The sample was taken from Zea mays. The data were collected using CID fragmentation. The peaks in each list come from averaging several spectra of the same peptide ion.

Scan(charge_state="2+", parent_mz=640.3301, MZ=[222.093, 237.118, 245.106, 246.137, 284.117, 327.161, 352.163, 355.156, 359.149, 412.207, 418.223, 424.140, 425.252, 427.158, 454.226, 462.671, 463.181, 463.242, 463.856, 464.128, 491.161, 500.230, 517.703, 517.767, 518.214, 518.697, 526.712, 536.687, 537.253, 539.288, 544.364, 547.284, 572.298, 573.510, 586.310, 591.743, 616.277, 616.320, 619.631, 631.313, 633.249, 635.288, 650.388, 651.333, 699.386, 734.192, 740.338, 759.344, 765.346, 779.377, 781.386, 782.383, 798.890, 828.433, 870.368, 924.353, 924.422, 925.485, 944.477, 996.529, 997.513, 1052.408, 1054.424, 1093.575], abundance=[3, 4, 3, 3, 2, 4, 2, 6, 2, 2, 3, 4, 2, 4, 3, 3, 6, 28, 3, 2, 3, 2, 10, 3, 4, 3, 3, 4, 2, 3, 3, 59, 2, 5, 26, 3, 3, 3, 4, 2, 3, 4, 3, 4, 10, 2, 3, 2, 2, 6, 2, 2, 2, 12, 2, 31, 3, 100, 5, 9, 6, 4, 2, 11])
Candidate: GEPAPELPAAAEK
Assignment confidence: almost certain, 99%
Formula: C56H90N14O20
Calculated monoisotopic mass: 1278.6456 Da
Matched intensity: 59%
Cleavages seen: 7 of 12
Residues whose order the peaks leave open: G1-E2, P8-A9, A10-K13
Peak labels:
925.485 y9
547.284 y11^2
463.242 y9^2
586.310 y6
828.433 y8
1093.575 y11
699.386 y7
996.529 y10
355.156 b4
327.161 a4
418.223 y4
631.313 p-18^2
284.117 b3